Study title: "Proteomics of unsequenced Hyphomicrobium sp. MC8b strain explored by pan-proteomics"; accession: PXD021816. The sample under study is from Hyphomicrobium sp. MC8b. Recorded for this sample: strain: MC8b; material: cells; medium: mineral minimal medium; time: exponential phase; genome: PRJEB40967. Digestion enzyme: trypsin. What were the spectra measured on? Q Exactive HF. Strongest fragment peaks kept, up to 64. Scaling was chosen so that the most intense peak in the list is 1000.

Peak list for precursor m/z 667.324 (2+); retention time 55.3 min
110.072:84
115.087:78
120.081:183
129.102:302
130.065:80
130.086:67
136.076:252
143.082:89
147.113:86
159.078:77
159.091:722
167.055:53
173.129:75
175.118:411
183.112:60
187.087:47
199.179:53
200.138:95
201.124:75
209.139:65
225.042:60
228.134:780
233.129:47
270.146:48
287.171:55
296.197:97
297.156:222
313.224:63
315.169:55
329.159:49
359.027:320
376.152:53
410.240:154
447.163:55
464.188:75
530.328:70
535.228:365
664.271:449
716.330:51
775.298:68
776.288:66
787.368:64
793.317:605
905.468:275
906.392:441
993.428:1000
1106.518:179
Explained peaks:
- 175.12: y1 +R
- 464.19: y3 +C[Carbamidomethyl]E
- 535.23: y4 +A
- 664.27: y5 +E
- 793.32: y6 +E
- 906.39: y7 +I
- 993.43: y8 +S
- 1106.52: y9 +L
- 228.13: b3 +GGL
- 447.16: y3-NH3
- 775.30: y6-H2O
- 776.29: y6-NH3
- 410.24: b5-H2O
- 200.14: a3
- 173.13: int(LS-CO)
- 183.11: int(LS-H2O)
- 201.12: int(LS)
Ranking:
1. GGLLSIEEAC[Carbamidomethyl]ER (prob. 0.99)
Mods: carbamidomethylation on C10
Theoretical neutral mass: 1332.6344 Da
Share of listed intensity explained: 57%
Cleavages seen: 8 of 11